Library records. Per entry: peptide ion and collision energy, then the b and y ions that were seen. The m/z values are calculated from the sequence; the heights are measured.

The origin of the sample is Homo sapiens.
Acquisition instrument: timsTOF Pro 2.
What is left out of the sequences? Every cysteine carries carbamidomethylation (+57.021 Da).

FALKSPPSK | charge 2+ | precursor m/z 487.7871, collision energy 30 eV
(219.113 369) <b2>
(428.250 404) <y4>
(460.292 382) <b4>
(515.282 356) <y5>
(643.377 321) <y6>
(756.461 999) <y7>
(827.499 282) <y8>
(828.461 860) <b8>

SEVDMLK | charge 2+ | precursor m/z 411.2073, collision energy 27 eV
(260.197 188) <y2>
(391.237 258) <y3>
(431.177 138) <b4>
(506.264 999) <y4>
(562.218 114) <b5>
(605.333 893) <y5>
(734.375 275) <y6>

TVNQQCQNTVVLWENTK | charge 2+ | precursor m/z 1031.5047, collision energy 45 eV
(315.166 886) <b3>
(362.203 834) <y3>
(443.225 721) <b4>
(491.246 999) <y4>
(571.283 649) <b5>
(677.325 968) <y5>
(731.314 227) <b6>
(790.409 762) <y6>
(889.478 649) <y7>
(988.546 237) <y8>
(1074.463 546) <b9>
(1089.594 474) <y9>
(1173.532 556) <b10>
(1203.637 927) <y10>
(1331.695 546) <y11>
(1385.684 206) <b12>
(1491.726 494) <y12>

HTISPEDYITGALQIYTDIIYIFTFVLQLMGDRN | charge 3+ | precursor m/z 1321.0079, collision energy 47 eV
(461.210 999) <y4>
(833.393 691) <y7>
(946.477 500) <y8>
(1123.073 941) <b20^2+>
(1157.547 533) <b10>
(1192.614 150) <y10>
(1261.147 558) <b22^2+>
(1293.662 383) <y11>

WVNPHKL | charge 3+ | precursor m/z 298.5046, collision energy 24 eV
(247.658 513) <y4^2+>
(260.197 786) <y2>
(286.155 278) <b2>
(354.214 522) <y6^2+>
(397.256 999) <y3>
(494.309 278) <y4>
(608.352 236) <y5>

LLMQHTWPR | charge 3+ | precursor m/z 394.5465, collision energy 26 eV
(272.172 477) <y2>
(348.682 999) <y5^2+>
(458.251 313) <y3>
(478.232 509) <y7^2+>
(534.774 581) <y8^2+>
(559.299 690) <y4>
(696.358 944) <y5>
(824.416 418) <y6>
(955.457 173) <y7>

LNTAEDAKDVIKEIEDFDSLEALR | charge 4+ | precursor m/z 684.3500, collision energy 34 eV
(359.240 999) <y3>
(488.283 535) <y4>
(601.367 444) <y5>
(688.399 484) <y6>
(714.372 616) <b13^2+>
(715.326 737) <b7>
(803.426 565) <y7>
(946.486 848) <y16^2+>
(950.494 545) <y8>
(1010.534 525) <y17^2+>
(1023.997 827) <b18^2+>
(1067.513 686) <b19^2+>

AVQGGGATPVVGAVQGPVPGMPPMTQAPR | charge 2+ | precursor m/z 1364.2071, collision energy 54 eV
(343.209 590) <y3>
(471.267 695) <y4>
(572.315 676) <y5>
(642.321 495) <b8>
(739.373 428) <b9>
(800.408 409) <y7>
(838.442 676) <b10>
(897.461 752) <y8>
(937.510 447) <b11>
(994.532 837) <b12>
(1065.569 86) <b13>
(1164.637 314) <b14>
(1182.576 999) <y11>
(1292.696 904) <b15>
(1545.838 304) <b18>
(1563.777 818) <y15>
(1699.913 86) <b20>

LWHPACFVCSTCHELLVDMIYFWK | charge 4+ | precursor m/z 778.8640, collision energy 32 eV
(437.230 431) <b3>
(444.228 389) <y6^2+>
(456.713 700) <b7^2+>
(480.261 604) <y3>
(506.247 502) <b8^2+>
(551.276 557) <y8^2+>
(586.262 598) <b9^2+>
(605.319 413) <b5>
(607.818 485) <y9^2+>
(643.324 921) <y4>
(756.408 437) <y5>
(765.350 455) <b6>
(828.847 532) <b13^2+>
(887.448 520) <y6>
(893.368 126) <b14^2+>
(912.419 598) <b7>
(927.950 305) <y14^2+>
(949.910 670) <b15^2+>
(971.466 987) <y15^2+>
(1002.475 377) <y7>
(1006.452 999) <b16^2+>
(1011.487 293) <b8>
(1051.481 233) <y16^2+>
(1055.987 425) <b17^2+>
(1101.544 311) <y8>
(1113.500 515) <b18^2+>
(1171.518 60) <b9>
(1179.020 329) <b19^2+>
(1214.628 377) <y9>
(1235.562 526) <b20^2+>

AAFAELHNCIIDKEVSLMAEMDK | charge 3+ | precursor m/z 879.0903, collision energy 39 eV
(490.230 519) <b5>
(507.727 690) <b9^2+>
(512.246 579) <y9^2+>
(522.223 565) <y4>
(593.260 802) <y5>
(603.314 408) <b6>
(640.815 605) <y11^2+>
(698.328 697) <y12^2+>
(724.300 421) <y6>
(742.372 598) <b13^2+>
(754.870 598) <y13^2+>
(806.893 624) <b14^2+>
(837.384 421) <y7>
(856.427 999) <b15^2+>
(924.417 460) <y8>
(948.449 644) <y16^2+>
(956.485 401) <b17^2+>
(1014.446 493) <b9>
(1016.979 618) <y17^2+>
(1022.006 638) <b18^2+>
(1023.485 263) <y9>
(1073.521 506) <y18^2+>
(1122.045 565) <b20^2+>
(1127.530 66) <b10>
(1138.042 440) <y19^2+>
(1152.527 322) <y10>
(1173.561 394) <y20^2+>
(1187.566 802) <b21^2+>
(1240.614 59) <b11>
(1280.622 368) <y11>
(1282.613 210) <y22^2+>

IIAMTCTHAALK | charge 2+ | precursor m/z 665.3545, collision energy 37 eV
(298.213 475) <b3>
(402.271 603) <y4>
(539.330 633) <y5>
(640.378 811) <y6>
(800.408 900) <y7>
(901.456 623) <y8>
(928.438 722) <b8>
(1032.496 999) <y9>
(1103.534 781) <y10>
(1183.596 326) <b11>